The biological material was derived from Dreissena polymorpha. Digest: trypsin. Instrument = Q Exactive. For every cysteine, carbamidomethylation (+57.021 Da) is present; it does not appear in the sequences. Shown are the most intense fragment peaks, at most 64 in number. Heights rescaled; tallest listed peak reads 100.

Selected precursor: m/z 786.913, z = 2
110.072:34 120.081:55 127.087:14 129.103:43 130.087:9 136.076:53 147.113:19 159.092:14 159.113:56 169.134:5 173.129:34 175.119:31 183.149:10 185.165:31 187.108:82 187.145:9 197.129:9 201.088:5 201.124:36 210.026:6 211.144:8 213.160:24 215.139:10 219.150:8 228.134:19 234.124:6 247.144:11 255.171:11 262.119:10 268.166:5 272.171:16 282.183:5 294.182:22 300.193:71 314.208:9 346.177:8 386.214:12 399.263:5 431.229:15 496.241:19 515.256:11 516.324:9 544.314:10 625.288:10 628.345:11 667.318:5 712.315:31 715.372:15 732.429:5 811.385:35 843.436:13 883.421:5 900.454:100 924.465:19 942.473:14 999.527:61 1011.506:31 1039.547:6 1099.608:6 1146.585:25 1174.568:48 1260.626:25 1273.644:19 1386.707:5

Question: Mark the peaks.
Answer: 147.113: y1 | 294.182: y2 | 496.241: y4 | 625.288: y5 | 712.315: y6 | 811.385: y7 | 924.465: y8 | 1011.506: y9 | 1174.568: y10 | 1273.644: y11 | 1386.707: y12 | 187.108: b2 | 300.193: b3 | 399.263: b4 | 129.103: y1-18 | 130.087: y1-17 | 282.183: b3-18 | 544.314: b5-18 | 159.113: a2 | 173.129: internal SL-28 | 185.165: internal VL-28 | 201.124: internal SL | 213.160: internal VL | 120.081: imm(F) | 136.076: imm(Y)

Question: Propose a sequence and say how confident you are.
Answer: SVLVYSLVSESDFK - high

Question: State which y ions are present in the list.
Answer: y1, y2, y4, y5, y6, y7, y8, y9, y10, y11 and y12.

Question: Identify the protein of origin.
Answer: VWFD domain-containing protein (DPMN_105036, A0A9D4H8U5), residues 208 to 221.

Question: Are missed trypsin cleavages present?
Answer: No missed cleavages.

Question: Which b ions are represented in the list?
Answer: b2, b3 and b4.